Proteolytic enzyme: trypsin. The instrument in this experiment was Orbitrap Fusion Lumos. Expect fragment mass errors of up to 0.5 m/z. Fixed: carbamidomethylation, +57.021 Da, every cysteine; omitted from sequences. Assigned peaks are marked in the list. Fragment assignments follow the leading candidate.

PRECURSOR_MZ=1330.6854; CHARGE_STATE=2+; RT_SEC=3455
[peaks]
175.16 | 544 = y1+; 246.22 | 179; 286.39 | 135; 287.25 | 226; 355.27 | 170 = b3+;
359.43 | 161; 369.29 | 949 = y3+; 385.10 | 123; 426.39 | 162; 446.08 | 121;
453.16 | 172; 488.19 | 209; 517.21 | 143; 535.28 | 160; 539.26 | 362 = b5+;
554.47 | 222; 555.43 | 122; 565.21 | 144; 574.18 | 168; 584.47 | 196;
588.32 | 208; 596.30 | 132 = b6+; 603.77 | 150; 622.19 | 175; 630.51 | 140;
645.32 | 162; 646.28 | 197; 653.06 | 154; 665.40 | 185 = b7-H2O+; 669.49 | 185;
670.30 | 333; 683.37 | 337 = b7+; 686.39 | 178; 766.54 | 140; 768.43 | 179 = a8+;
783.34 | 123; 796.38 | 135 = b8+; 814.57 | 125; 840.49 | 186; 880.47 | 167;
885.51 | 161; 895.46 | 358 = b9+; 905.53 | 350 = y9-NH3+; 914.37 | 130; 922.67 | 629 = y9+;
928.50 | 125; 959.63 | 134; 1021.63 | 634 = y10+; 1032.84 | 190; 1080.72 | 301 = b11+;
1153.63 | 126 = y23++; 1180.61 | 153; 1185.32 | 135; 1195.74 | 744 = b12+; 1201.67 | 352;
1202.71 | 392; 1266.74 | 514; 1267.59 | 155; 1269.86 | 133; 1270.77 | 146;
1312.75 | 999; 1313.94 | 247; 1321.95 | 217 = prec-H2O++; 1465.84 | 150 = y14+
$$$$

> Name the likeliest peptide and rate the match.
HGCALGSIVGKDESVEVPSVGGRPPR
Match confidence: near certain, 99%
Next best: none

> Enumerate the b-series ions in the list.
b3, b5, b6, b7, b8, b9, b11 and b12.

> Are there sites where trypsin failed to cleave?
1 left uncut: after K11.

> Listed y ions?
y1, y3, y9, y10, y14 and y23.